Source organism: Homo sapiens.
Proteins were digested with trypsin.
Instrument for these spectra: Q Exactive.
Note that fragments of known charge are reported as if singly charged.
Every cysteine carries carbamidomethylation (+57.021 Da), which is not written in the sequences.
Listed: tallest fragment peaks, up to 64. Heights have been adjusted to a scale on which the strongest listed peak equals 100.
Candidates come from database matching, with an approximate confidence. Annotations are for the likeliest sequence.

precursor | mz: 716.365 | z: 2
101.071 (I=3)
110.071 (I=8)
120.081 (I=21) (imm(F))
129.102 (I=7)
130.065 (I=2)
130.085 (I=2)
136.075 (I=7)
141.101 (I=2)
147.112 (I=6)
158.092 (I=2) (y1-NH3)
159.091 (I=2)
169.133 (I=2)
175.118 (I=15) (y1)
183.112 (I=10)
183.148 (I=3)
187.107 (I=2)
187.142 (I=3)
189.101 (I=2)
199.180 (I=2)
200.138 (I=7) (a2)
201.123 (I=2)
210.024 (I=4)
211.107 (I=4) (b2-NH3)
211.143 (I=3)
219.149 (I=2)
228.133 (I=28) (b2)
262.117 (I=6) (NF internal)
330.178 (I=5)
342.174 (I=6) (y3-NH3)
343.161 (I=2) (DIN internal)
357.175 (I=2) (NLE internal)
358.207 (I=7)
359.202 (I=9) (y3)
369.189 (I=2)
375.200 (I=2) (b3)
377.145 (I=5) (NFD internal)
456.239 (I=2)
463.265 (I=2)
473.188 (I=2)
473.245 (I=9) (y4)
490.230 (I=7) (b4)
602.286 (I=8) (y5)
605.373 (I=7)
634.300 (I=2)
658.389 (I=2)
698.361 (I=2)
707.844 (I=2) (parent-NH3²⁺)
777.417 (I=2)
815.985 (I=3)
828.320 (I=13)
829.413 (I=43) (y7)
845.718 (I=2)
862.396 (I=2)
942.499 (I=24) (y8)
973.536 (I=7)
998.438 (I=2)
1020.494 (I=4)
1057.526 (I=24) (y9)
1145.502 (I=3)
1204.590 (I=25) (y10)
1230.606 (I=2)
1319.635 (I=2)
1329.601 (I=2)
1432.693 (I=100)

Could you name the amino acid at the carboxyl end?
Arginine, i.e. R.

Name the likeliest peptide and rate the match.
LNFDINLENPSR, probability 99%

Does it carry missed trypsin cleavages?
No missed sites.

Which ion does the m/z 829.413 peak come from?
That's y7 at m/z 829.413, in other words the last 7 residues (NLENPSR), charge 1+.